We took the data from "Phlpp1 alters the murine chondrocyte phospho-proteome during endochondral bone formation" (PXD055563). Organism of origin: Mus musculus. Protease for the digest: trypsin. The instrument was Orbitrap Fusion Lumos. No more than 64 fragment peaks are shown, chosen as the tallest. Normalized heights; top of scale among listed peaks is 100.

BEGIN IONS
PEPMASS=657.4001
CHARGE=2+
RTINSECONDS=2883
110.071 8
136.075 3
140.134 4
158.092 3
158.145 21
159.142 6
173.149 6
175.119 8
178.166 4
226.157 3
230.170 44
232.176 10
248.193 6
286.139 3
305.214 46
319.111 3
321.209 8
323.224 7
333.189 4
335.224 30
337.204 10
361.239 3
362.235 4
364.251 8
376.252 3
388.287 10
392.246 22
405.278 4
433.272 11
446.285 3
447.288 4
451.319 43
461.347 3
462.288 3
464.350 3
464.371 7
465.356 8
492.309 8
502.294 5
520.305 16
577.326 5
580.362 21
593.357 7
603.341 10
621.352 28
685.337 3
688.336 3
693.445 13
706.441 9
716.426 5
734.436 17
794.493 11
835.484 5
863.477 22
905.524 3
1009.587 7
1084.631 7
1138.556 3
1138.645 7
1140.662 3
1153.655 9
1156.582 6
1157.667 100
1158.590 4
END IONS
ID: (tmtpro)-GASTIEK(tmtpro)
How sure: 65%
Runners-up: (tmtpro)-GATSIEK(tmtpro) (10%)
Assignments, taking the likeliest candidate:
tag ion: 305.214
b1: 362.235
a2: 405.278
b2: 433.272
y1: 451.319
a3: 492.309
b3-H2O: 502.294
b3: 520.305
y2: 580.362
a4: 593.357
b4-H2O: 603.341
b4: 621.352
y3: 693.445
a5: 706.441
b5-H2O: 716.426
b5: 734.436
y4: 794.493
a6: 835.484
b6: 863.477